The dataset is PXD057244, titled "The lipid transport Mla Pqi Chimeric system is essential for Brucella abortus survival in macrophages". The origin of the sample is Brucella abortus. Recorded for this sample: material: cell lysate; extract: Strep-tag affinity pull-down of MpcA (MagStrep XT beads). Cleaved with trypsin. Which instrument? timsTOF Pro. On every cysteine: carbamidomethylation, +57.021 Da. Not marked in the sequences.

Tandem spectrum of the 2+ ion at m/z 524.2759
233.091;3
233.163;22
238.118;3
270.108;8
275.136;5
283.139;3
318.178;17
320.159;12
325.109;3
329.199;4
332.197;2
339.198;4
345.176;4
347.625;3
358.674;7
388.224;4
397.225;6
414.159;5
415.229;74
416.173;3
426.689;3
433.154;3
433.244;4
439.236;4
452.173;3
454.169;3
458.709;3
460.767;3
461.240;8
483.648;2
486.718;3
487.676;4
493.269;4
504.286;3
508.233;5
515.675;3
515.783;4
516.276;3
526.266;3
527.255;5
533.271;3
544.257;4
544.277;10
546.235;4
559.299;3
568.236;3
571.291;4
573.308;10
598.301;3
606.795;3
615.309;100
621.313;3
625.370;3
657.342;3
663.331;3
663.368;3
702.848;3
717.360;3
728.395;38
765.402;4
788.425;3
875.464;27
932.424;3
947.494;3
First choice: TAFIAEPGNK
Match probability: 0.99
Elemental formula: C47H74N12O15; Error: -2.3 ppm; Bonds covered: 6 of 9; Protein match: DNA polymerase I (polA, Q57FP8); Organism: Brucella abortus; Observed mass: 1046.537 Da
Identified fragments: 318.178 (y3) | 415.229 (y4) | 544.277 (y5) | 615.309 (y6) | 728.395 (y7) | 875.464 (y8) | 320.159 (b3) | 433.244 (b4) | 504.286 (b5) | 526.266 (y5-H2O) | 527.255 (y5-NH3) | 332.197 (int. AFI) | 461.240 (int. FIAE)